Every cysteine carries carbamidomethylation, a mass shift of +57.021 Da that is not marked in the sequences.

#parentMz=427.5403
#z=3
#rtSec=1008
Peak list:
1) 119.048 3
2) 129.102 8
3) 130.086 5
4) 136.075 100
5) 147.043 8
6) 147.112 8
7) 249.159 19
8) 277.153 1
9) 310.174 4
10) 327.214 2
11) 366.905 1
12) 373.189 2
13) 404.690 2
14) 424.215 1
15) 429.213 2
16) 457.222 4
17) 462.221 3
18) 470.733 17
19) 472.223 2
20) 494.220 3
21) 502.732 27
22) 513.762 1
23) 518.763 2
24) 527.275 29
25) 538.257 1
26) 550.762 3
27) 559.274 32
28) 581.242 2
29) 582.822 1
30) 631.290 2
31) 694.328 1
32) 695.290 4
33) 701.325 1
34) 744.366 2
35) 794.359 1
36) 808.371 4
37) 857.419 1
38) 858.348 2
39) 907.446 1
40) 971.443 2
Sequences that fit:
- YIM(+15.99)RYNNYK, 0.99
Modified residues: oxidation on M3 | Precursor mass error: -2.2 ppm | Matched intensity: 84% | Bonds covered: 8 of 8 | Order not shown by the fragments: none
Explained peaks: 147.112 -> y1, 310.174 -> y2, 424.215 -> y3, 538.257 -> y4, 701.325 -> y5, 857.419 -> y6, 429.213 -> y6++, 502.732 -> y7++, 559.274 -> y8++, 277.153 -> b2, 971.443 -> b7, 129.102 -> y1-H2O, 130.086 -> y1-NH3, 470.733 -> y7-CH4SO++, 494.220 -> y7-NH3++, 527.275 -> y8-CH4SO++, 550.762 -> y8-NH3++, 249.159 -> a2, 581.242 -> int(M(+15.99)RYN), 136.075 -> Y immonium

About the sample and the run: Sample: Homo sapiens. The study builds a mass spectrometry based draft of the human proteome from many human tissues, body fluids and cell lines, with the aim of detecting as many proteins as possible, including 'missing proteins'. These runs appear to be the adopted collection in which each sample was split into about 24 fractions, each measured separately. Digestion: trypsin. Fragmentation method: HCD.